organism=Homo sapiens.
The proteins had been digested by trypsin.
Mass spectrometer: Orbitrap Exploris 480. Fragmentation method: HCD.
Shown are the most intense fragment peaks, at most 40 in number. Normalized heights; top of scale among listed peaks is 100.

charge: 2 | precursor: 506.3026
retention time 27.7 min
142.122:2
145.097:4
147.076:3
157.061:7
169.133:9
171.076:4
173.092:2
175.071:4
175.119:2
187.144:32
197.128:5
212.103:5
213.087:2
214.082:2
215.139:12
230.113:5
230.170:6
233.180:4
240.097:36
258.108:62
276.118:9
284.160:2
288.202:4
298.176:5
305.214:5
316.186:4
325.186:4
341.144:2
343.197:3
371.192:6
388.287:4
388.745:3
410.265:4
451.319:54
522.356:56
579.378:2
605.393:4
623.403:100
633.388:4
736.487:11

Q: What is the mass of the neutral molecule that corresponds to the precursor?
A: 1010.591 Da, obtained as 2 × (m/z − 1.00728).

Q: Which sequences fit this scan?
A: SSTITAK(tmtpro), probability 98%

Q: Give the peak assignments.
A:
* 451.319 = y1
* 522.356 = y2
* 623.403 = y3
* 736.487 = y4
* 175.071 = b2
* 276.118 = b3
* 605.393 = y3-H2O
* 410.265 = y5-H2O 2+
* 157.061 = b2-H2O
* 258.108 = b3-H2O
* 371.192 = b4-H2O
* 147.076 = a2
* 145.097 = internal TA-CO
* 173.092 = internal TA
* 187.144 = internal TI-CO
* 197.128 = internal TI-H2O
* 215.139 = internal TI
* 298.176 = internal TIT-H2O
* 316.186 = internal TIT
* 305.214 = whole tag

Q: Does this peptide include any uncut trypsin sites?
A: No site was missed.

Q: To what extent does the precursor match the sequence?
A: The m/z calculates to 506.3039, so the error is -2.6 ppm.

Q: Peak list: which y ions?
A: y1, y2, y3 and y4.

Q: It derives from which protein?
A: Tenascin (TNC, P24821), residues 1876 to 1882.